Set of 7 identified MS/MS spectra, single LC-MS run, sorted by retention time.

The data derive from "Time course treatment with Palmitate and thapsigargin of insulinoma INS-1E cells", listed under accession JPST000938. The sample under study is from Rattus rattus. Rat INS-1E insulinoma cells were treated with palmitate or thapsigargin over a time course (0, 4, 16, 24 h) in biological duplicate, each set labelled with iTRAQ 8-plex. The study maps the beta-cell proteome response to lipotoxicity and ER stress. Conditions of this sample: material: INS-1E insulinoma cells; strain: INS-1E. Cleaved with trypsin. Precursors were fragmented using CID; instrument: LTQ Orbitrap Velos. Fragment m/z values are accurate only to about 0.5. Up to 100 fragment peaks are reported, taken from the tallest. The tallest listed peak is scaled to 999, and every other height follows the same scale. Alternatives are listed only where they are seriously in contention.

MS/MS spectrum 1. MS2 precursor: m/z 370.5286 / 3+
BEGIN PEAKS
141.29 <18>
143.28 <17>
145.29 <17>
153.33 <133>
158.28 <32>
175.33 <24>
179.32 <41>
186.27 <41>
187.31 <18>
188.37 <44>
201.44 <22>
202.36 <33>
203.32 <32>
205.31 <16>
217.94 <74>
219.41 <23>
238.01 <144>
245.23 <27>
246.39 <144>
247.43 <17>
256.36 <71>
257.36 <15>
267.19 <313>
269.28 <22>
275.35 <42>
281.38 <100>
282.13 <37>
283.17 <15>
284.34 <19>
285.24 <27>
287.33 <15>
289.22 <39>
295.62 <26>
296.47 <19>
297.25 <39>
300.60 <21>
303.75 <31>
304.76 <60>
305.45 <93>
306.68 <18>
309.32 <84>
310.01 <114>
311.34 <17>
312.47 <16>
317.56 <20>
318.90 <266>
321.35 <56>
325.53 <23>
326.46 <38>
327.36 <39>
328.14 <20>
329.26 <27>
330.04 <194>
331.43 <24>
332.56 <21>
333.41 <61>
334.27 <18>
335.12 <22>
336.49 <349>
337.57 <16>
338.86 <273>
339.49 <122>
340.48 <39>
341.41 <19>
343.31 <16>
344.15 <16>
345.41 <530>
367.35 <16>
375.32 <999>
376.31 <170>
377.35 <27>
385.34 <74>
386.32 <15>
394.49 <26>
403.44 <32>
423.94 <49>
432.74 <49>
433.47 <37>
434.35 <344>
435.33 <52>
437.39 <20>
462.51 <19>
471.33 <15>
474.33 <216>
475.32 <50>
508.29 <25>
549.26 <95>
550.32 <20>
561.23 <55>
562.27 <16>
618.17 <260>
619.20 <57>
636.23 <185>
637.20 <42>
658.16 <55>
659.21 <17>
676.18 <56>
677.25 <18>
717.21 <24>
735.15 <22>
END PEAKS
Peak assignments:
175.33 y1
238.01 y4 2+
246.39 y2
281.38 y5 2+
318.90 b3 2+
338.86 y6 2+
375.32 y3
376.31 y3 isotope
434.35 b1
435.33 b1 isotope
474.33 y4
475.32 y4 isotope
549.26 b2
550.32 b2 isotope
636.23 b3
637.20 b3 isotope
Candidates:
* (itraq8)-EDSVEAR	0.98
PTMs: an iTRAQ 8-plex tag on the N-terminus
Theoretical neutral mass: 1108.5667 Da
Residues whose order the peaks leave open: none

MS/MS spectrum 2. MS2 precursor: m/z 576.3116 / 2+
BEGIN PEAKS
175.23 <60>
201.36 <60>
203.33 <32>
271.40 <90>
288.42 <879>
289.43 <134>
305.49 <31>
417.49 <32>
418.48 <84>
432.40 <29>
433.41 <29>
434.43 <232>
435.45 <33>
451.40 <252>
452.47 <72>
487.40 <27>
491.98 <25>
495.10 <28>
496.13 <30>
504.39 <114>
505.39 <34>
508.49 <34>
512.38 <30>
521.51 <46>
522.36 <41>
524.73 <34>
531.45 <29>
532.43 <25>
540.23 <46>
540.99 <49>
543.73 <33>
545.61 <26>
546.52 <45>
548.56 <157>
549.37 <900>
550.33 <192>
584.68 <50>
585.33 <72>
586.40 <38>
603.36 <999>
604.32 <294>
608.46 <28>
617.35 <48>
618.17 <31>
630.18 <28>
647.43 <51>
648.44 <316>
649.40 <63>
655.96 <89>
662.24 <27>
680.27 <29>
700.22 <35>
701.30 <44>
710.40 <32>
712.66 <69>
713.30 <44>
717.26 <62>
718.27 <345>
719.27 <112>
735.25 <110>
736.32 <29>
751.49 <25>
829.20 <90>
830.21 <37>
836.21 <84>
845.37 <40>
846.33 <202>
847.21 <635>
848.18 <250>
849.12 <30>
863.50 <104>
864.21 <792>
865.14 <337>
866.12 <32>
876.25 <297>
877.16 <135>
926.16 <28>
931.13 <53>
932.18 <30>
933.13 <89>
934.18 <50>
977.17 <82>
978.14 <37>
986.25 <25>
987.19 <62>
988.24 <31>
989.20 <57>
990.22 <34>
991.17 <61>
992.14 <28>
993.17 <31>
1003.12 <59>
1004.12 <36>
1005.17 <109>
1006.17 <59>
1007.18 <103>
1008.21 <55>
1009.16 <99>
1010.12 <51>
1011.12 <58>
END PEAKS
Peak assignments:
175.23 y1
271.40 y2-NH3
288.42 y2
434.43 b1
435.45 b1 isotope
504.39 y4
505.39 y4 isotope
531.45 b2-H2O
549.37 b2
550.33 b2 isotope
603.36 y5
604.32 y5 isotope
648.44 b3
649.40 b3 isotope
718.27 y6
719.27 y6 isotope
735.25 b4
736.32 b4 isotope
864.21 b5
865.14 b5 isotope
Candidates:
* (itraq8)-EDVSELR	0.99
PTMs: an iTRAQ 8-plex tag on the N-terminus
Theoretical neutral mass: 1150.6137 Da
Residues whose order the peaks leave open: none

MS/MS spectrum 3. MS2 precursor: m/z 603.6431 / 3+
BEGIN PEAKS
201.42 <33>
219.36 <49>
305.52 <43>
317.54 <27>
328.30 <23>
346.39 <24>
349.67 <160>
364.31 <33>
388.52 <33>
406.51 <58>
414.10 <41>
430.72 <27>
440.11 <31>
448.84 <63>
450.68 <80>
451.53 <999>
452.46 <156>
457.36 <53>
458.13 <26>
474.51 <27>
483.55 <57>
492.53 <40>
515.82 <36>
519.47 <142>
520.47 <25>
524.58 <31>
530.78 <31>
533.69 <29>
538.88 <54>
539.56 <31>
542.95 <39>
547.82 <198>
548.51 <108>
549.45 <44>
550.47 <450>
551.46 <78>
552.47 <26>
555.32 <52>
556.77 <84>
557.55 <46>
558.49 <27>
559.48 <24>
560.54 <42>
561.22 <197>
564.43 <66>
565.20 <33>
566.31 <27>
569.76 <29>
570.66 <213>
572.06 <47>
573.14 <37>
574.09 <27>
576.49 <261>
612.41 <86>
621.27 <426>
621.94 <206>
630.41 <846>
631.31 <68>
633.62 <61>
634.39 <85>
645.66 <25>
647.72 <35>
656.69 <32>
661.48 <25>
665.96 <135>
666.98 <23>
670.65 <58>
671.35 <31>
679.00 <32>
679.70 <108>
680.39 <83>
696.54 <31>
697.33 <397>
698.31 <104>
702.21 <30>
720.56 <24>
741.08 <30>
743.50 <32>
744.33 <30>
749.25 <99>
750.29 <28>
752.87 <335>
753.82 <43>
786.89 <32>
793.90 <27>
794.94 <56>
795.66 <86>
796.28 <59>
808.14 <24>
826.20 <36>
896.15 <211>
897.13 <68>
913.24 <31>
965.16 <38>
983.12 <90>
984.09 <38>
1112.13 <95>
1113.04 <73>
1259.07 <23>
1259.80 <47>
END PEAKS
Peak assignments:
349.67 y3 2+
451.53 y1
452.46 y1 isotope
457.36 y5 2+
519.47 b2
520.47 b2 isotope
530.78 y6 2+
547.82 b7-H2O 2+
550.47 y2
551.46 y2 isotope
556.77 b7 2+
621.27 b8-H2O 2+
630.41 b8 2+
634.39 b3
679.70 b9 2+
697.33 y3
698.31 y3 isotope
749.25 b4
750.29 b4 isotope
Candidates:
* (itraq8)-TLDDM(ox)SEM(ox)VK(itraq8)	0.99
PTMs: an iTRAQ 8-plex tag on the N-terminus, oxidation on M5, oxidation on M8 and an iTRAQ 8-plex tag on K10
Theoretical neutral mass: 1807.9157 Da
Residues whose order the peaks leave open: T1-L2, S6-E7

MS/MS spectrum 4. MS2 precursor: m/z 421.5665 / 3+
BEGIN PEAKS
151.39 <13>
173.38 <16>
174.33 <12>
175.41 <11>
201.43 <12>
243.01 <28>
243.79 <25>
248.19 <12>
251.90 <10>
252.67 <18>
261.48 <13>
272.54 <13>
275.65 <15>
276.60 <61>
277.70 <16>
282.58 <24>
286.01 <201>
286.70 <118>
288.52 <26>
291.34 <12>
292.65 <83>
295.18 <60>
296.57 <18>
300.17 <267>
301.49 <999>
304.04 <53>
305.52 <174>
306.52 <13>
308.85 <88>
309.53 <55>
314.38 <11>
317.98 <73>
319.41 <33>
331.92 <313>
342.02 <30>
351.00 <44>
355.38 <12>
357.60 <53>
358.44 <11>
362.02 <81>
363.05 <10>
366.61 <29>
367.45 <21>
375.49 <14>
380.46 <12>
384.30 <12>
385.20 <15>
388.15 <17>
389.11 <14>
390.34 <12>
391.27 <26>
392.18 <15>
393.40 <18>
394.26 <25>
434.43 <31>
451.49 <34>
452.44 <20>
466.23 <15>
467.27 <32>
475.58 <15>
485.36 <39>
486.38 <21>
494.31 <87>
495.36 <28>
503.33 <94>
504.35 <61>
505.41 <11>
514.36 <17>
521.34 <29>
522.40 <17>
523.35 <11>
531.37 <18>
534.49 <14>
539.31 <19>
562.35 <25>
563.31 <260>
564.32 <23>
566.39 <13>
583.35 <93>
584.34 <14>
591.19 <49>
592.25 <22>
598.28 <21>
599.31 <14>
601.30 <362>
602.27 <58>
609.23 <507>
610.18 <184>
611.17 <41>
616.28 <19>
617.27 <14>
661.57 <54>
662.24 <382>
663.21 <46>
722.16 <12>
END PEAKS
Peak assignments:
292.65 y5-NH3 2+ or y5-H2O 2+
301.49 y5 2+
331.92 b3 2+
563.31 b2
564.32 b2 isotope
583.35 y5-H2O
584.34 y5-H2O isotope
601.30 y5
602.27 y5 isotope
662.24 b3
663.21 b3 isotope
Candidates:
* (itraq8)-EEVPTDLR	0.95
PTMs: an iTRAQ 8-plex tag on the N-terminus
Theoretical neutral mass: 1261.6821 Da
Residues whose order the peaks leave open: E1-E2, P4-R8

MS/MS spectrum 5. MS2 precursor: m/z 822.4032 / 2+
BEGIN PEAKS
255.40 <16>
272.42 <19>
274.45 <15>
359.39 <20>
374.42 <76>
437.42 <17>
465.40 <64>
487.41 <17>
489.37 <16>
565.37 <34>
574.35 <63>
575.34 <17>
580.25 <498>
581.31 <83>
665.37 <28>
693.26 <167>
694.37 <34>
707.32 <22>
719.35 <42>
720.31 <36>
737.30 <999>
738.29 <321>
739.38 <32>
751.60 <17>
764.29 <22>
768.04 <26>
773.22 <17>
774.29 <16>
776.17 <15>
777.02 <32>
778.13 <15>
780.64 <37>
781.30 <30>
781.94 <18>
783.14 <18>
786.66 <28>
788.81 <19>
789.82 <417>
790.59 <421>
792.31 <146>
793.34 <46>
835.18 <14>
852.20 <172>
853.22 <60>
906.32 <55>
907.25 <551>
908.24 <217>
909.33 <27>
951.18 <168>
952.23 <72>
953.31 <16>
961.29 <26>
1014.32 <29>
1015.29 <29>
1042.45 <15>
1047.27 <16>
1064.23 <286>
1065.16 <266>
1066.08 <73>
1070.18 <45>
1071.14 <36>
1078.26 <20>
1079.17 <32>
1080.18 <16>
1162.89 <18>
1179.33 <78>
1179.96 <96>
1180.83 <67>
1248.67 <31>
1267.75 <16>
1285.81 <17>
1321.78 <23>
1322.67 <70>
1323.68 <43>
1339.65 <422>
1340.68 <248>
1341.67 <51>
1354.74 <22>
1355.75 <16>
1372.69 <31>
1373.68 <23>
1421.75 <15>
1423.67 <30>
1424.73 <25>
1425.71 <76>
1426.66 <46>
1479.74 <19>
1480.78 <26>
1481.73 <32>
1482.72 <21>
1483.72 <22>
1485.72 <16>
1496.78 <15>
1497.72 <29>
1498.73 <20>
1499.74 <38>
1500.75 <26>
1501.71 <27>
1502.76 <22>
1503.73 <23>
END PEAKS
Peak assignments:
574.35 y5
575.34 y5 isotope
580.25 b2
581.31 b2 isotope
665.37 a3
693.26 b3
694.37 b3 isotope
719.35 y6-H2O
737.30 y6
738.29 y6 isotope
764.29 a4
792.31 b4
793.34 b4 isotope
852.20 y7
853.22 y7 isotope
907.25 b5
908.24 b5 isotope
951.18 y8
952.23 y8 isotope
1064.23 y9
1179.33 y10
1372.69 b9
1373.68 b9 isotope
Candidates:
* (itraq8)-C(cam)DIVDYSQSPR	0.99
PTMs: an iTRAQ 8-plex tag on the N-terminus and carbamidomethylation on C1
Theoretical neutral mass: 1642.7928 Da
Residues whose order the peaks leave open: S7-S9, P10-R11

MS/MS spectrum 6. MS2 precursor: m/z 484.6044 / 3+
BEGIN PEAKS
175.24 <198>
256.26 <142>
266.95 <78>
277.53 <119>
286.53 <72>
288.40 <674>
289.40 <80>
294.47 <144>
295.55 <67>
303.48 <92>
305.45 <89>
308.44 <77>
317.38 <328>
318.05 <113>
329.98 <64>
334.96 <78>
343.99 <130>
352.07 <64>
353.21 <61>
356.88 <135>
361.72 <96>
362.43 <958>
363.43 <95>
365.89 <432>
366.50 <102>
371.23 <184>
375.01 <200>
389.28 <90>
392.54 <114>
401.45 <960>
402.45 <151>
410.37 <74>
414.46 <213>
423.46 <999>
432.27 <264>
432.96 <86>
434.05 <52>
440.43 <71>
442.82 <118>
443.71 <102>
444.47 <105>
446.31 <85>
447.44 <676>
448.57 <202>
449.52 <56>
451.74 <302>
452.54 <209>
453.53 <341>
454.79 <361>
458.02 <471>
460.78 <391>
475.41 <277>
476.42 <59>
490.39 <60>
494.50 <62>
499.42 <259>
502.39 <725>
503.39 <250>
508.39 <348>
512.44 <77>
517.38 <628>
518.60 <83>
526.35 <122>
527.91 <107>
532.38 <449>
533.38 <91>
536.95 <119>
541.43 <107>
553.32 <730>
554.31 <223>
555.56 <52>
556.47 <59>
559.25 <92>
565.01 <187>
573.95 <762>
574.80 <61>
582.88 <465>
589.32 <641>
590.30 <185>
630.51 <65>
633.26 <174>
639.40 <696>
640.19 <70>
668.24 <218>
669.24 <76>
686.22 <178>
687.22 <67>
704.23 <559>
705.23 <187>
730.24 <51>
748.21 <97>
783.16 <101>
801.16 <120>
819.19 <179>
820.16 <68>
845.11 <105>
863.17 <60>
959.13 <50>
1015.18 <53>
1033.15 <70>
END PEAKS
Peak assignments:
175.24 y1
288.40 y2
362.43 b1
363.43 b1 isotope
365.89 b5-H2O 2+
375.01 b5 2+
401.45 y3
402.45 y3 isotope
410.37 y7 2+
423.46 b6-H2O 2+
432.27 b6 2+
447.44 a2
460.78 y8 2+
475.41 b2
476.42 b2 isotope
502.39 y4
503.39 y4 isotope
517.38 b8-H2O 2+
526.35 b8 2+
532.38 b3
533.38 b3 isotope
573.95 b9-H2O 2+
582.88 b9 2+
589.32 y5
590.30 y5 isotope
630.51 b10-H2O 2+
633.26 b4
639.40 b10 2+
704.23 y6
705.23 y6 isotope
Candidates:
* (itraq8)-GLGTDDSTLIR	0.99
PTMs: an iTRAQ 8-plex tag on the N-terminus
Theoretical neutral mass: 1450.7934 Da
Residues whose order the peaks leave open: none

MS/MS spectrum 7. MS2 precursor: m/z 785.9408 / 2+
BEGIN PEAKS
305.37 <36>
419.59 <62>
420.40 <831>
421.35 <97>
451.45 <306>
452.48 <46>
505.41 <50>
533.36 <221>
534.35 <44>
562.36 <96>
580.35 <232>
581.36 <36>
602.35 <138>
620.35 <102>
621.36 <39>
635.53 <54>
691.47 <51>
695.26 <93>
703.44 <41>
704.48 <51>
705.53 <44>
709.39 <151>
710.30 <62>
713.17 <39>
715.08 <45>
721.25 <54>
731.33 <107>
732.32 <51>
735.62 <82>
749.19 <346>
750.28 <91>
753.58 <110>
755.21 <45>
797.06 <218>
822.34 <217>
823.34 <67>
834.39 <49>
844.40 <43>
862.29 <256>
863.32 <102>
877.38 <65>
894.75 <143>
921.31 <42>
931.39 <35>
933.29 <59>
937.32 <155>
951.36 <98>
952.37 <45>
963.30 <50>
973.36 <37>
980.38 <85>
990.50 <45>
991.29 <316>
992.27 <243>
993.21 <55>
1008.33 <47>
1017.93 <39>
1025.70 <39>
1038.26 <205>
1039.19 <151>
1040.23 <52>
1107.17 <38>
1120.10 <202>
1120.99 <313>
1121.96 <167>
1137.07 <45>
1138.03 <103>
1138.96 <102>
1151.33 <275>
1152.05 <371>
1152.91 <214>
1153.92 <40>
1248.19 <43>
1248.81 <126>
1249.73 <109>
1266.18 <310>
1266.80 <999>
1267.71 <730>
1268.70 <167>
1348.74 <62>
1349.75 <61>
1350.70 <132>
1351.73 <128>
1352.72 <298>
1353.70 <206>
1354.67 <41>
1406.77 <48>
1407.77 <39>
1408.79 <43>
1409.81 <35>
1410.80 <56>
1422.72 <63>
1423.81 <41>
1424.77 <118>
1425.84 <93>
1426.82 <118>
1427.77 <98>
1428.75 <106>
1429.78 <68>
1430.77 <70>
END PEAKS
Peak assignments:
420.40 b1
421.35 b1 isotope
451.45 y1
452.48 y1 isotope
533.36 b2
534.35 b2 isotope
580.35 y2
581.36 y2 isotope
602.35 b3-H2O
620.35 b3
621.36 b3 isotope
709.39 y3
710.30 y3 isotope
721.25 a4
731.33 b4-H2O
732.32 b4-H2O isotope
749.19 b4
750.28 b4 isotope
822.34 y4
823.34 y4 isotope
834.39 a5
844.40 b5-H2O
862.29 b5
863.32 b5 isotope
933.29 y5-H2O
951.36 y5
952.37 y5 isotope
973.36 b6-H2O
991.29 b6
992.27 b6 isotope
1038.26 y6
1039.19 y6 isotope
1151.33 y7
Candidates:
* (itraq8)-DLSELEEK(itraq8)	0.99
PTMs: an iTRAQ 8-plex tag on the N-terminus and an iTRAQ 8-plex tag on K8
Theoretical neutral mass: 1569.8711 Da
Residues whose order the peaks leave open: none